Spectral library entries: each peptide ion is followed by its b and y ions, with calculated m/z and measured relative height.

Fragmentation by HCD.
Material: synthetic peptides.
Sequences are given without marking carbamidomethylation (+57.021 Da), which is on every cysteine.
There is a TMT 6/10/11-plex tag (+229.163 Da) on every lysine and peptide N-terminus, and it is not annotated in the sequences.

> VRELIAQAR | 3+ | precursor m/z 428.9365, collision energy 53
175.12 | 100% y1,
243.17 | 46% b2^2,
246.16 | 20% y2,
307.69 | 57% b3^2,
329.24 | 50% b1,
364.24 | 26% b4^2,
374.21 | 11% y3,
420.78 | 7% b5^2,
445.25 | 35% y4,
485.34 | 4% b2,
558.34 | 10% y5,
614.38 | 4% b3,
671.42 | 4% y6,
727.47 | 5% b4,
800.46 | 2% y7,
840.55 | 2% b5

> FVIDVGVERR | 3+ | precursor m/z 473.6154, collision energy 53
166.11 | 14% y2^2,
175.12 | 79% y1,
280.17 | 1% y4^2,
308.68 | 5% y5^2,
331.22 | 18% y2,
358.21 | 7% y6^2,
377.24 | 100% b1,
460.26 | 14% y3,
476.31 | 45% b2,
559.33 | 10% y4,
589.39 | 5% b3,
616.35 | 2% y5,
704.42 | 10% b4

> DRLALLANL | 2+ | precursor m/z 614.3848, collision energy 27
132.10 | 1% y1,
246.14 | 1% y2,
317.18 | 1% y3,
343.21 | 1% b4^2,
345.20 | 1% b1,
399.76 | 1% b5^2,
430.27 | 1% y4,
456.30 | 1% b6^2,
491.82 | 1% b7^2,
501.30 | 1% b2,
543.35 | 1% y5,
548.84 | 2% b8^2,
614.38 | 100% b3,
685.42 | 1% b4,
798.50 | 1% b5,
883.57 | 1% y8,
911.59 | 1% b6,
982.62 | 1% b7,
1096.67 | 1% b8